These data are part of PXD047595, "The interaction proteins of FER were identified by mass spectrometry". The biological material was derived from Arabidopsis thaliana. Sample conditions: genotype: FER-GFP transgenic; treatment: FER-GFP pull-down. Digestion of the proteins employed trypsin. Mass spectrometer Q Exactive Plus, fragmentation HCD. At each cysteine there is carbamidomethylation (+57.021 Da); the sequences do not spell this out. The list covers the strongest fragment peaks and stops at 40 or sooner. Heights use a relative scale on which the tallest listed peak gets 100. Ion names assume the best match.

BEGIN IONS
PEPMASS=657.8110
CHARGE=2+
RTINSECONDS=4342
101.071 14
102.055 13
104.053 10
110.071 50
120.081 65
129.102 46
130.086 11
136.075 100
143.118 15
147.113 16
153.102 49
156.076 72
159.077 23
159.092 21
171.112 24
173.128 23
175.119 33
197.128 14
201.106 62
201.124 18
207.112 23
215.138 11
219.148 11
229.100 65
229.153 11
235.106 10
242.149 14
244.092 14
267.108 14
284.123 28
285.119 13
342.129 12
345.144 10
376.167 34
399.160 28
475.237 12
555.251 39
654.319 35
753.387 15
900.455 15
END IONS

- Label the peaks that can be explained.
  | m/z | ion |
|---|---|
| 156.076 | y1 |
| 285.119 | y2 |
| 399.160 | y3 |
| 555.251 | y5 |
| 654.319 | y6 |
| 753.387 | y7 |
| 900.455 | y8 |
| 284.123 | b3 |
| 267.108 | y2-H2O |
| 159.077 | a2 |
| 376.167 | int PMF |
| 475.237 | int PMFV |
| 102.055 | immonium E |
| 104.053 | immonium M |
| 110.071 | immonium H |
| 120.081 | immonium F |

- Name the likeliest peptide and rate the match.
  DAPMFVVGVNEH
Estimated confidence: 99%

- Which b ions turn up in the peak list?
  b3.